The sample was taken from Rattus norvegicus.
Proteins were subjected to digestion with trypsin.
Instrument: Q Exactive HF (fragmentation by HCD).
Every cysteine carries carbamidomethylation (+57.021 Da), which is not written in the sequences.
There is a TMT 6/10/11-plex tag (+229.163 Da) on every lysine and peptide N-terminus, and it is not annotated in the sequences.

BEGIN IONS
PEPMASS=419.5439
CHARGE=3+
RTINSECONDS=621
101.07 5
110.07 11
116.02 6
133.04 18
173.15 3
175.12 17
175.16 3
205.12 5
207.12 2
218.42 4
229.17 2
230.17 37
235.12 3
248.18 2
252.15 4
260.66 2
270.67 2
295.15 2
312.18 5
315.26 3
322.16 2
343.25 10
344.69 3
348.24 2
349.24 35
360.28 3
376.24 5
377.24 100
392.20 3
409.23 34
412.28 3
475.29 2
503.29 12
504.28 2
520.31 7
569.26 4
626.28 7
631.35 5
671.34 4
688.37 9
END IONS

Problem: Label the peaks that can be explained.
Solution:
175.12,y1 +R
312.18,y2 +H
409.23,y3 +P
205.12,y3 2+
569.26,y4 +C
626.28,y5 +G
343.25,b1 +I
503.29,b2 +C
631.35,b3 +Q
688.37,b4 +G
295.15,y2-NH3
392.20,y3-NH3
671.34,b4-NH3
315.26,a1
475.29,a2
101.07,imm(Q)
110.07,imm(H)
133.04,imm(C(cam))
230.17,tag ion

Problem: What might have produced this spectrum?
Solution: ICQGCPHR (prob. 99%)

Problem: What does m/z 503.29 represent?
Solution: The identity of the m/z 503.29 peak is b2: the first 2 residues (IC), charge 1+.

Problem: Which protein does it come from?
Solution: ubiquitinyl hydrolase 1 (Usp9x, A0A0G2K2C7), residues 1728 to 1735; it is shared, with other genes numbering 1.

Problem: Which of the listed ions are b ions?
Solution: b1, b2, b3 and b4.

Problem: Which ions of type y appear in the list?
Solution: y1, y2, y3, y4 and y5.